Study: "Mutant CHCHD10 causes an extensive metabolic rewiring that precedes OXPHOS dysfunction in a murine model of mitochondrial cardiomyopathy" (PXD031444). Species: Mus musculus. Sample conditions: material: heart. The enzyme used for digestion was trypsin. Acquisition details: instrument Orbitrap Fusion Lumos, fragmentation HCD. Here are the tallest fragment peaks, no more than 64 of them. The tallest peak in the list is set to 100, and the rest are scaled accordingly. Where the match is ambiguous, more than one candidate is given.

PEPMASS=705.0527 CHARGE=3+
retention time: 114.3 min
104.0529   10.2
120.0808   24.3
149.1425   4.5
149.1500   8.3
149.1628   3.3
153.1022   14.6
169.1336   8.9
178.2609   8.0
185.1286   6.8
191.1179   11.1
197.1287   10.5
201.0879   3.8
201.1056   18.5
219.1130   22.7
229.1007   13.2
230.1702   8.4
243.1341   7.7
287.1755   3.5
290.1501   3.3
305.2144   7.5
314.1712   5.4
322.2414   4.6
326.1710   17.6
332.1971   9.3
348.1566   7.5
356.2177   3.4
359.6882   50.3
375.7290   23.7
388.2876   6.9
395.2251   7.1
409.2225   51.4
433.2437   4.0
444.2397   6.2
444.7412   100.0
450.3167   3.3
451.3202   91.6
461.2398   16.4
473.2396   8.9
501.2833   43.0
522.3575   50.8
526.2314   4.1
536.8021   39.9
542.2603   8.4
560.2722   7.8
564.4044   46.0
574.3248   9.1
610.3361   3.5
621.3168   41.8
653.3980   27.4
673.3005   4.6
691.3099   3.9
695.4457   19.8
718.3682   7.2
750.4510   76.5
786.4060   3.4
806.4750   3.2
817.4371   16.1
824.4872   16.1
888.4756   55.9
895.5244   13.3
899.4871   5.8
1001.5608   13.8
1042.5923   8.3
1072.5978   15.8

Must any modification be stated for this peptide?
Yes (a TMTpro tag on K16).

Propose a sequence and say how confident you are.
FALEIPVEFSMVPMAK(tmtpro)
Chance of being right: 99%

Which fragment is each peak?
104.0529 is immonium M; 120.0808 is immonium F; 191.1179 is a2; 219.1130 is b2; 305.2144 is whole tag; 314.1712 is internal ALE; 326.1710 is internal PVE; 332.1971 is b3; 356.2177 is internal LEI; 375.7290 is y4^2; 433.2437 is a4; 451.3202 is y1; 461.2398 is b4; 473.2396 is internal PVEF; 522.3575 is y2; 560.2722 is internal PVEFS; 574.3248 is b5; 653.3980 is y3; 691.3099 is internal PVEFSM; 750.4510 is y4; 899.4871 is b8